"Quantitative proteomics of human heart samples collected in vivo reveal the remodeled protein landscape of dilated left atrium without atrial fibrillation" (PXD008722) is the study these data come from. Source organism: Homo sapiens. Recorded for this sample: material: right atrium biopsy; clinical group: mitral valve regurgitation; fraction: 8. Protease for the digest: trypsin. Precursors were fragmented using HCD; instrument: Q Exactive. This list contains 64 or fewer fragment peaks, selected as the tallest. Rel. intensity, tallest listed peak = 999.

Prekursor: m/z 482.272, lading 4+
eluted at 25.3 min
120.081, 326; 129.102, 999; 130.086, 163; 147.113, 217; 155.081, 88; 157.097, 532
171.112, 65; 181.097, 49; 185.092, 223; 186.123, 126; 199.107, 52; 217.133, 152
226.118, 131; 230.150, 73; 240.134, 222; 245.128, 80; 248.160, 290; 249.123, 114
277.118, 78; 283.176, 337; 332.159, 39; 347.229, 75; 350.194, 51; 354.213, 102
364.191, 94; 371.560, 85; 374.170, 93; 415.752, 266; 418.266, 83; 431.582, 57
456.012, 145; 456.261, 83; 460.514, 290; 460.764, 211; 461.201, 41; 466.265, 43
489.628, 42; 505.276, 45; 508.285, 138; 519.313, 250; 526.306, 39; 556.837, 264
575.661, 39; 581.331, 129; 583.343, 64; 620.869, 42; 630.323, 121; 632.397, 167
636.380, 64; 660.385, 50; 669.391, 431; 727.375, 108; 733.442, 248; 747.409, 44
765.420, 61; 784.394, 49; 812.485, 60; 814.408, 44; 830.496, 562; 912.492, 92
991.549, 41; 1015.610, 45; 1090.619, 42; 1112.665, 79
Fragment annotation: 129.102 is y1-H2O; 830.496 is y8; 157.097 is a2; 669.391 is y14^2; 283.176 is KPG internal; 120.081 is immonium F; 248.160 is y2; 460.514 is y18^4; 415.752 is y8^2; 556.837 is y11^2; 519.313 is y5; 733.442 is y7; 185.092 is b2; 147.113 is y1; 460.764 is y18^4 13C; 632.397 is y6; 130.086 is y1-NH3; 217.133 is PF-CO internal; 508.285 is PGAPGK internal; 226.118 is PGA internal; 581.331 is y17^3; 186.123 is GK internal; 249.123 is FE-CO internal; 354.213 is KPGA internal; 374.170 is PFE internal; 155.081 is PG internal; 371.560 is y11^3; 418.266 is y4; 245.128 is PF internal; 1112.665 is y11; 277.118 is FE internal; 347.229 is y3; 230.150 is y2-H2O; 171.112 is AV internal; 583.343 is PTITAV internal; 812.485 is y8-H2O; 199.107 is PT internal; 660.385 is y14-H2O^2; 181.097 is PT-H2O internal; 1015.610 is y10; 814.408 is b8; 620.869 is y13^2; 461.201 is b4; 332.159 is b3
Ranking:
* SPFEKPGAPGKPTITAVTK, 99%
Modifications: none; Elemental formula: C88H144N22O26; Share of listed intensity explained: 84%; Bonds covered: 16 of 18; Source protein: Titin (TTN, Q8WZ42); Residues: 31747-31765; Taxon: Homo sapiens; Measured neutral mass: 1925.059 Da; Stretches of unproven order: G7-A8, G10-K11